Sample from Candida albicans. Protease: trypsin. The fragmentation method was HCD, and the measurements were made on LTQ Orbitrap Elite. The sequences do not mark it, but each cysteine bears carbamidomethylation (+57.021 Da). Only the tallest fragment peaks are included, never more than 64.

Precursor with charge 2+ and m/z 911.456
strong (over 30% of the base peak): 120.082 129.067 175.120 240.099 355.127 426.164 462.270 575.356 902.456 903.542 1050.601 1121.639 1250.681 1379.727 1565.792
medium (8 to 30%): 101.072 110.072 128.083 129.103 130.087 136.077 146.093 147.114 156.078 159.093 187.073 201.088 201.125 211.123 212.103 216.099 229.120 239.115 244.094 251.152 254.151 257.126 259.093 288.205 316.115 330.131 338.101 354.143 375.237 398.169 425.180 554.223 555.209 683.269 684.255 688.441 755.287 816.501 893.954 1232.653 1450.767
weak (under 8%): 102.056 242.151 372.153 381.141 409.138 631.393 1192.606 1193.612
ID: QQDAEEAFSQILSSLR - 0.99
Modifications: none
Chemical formula: C77H124N22O29
Calculated monoisotopic mass: 1820.8905 Da
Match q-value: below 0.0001
Source protein: Ubiquitin carboxyl-terminal hydrolase (UBP6, A0A1D8PC77)
Neutral mass: 1820.897 Da
Order not shown by the fragments: F8-S9
Ions assigned: 101.07 is a1 | 102.06 is imm(E) | 120.08 is imm(F) | 175.12 is y1 | 187.07 is DA internal | 201.09 is AE internal | 201.13 is LS internal | 216.10 is SQ internal | 239.12 is b2-H2O | 240.10 is b2-NH3 | 242.15 is QI internal | 244.09 is QD internal | 257.13 is b2 | 259.09 is EE internal | 288.21 is y2 | 316.12 is DAE internal | 330.13 is AEE internal | 354.14 is b3-H2O | 355.13 is b3-NH3 | 372.15 is b3 | 375.24 is y3 | 425.18 is b4-H2O | 426.16 is b4-NH3 | 462.27 is y4 | 554.22 is b5-H2O | 555.21 is b5-NH3 | 575.36 is y5 | 683.27 is b6-H2O | 684.26 is b6-NH3 | 688.44 is y6 | 755.29 is b7-NH3 | 816.50 is y7 | 902.46 is precursor-H2O^2+ | 1050.60 is y9 | 1121.64 is y10 | 1250.68 is y11 | 1379.73 is y12 | 1450.77 is y13 | 1565.79 is y14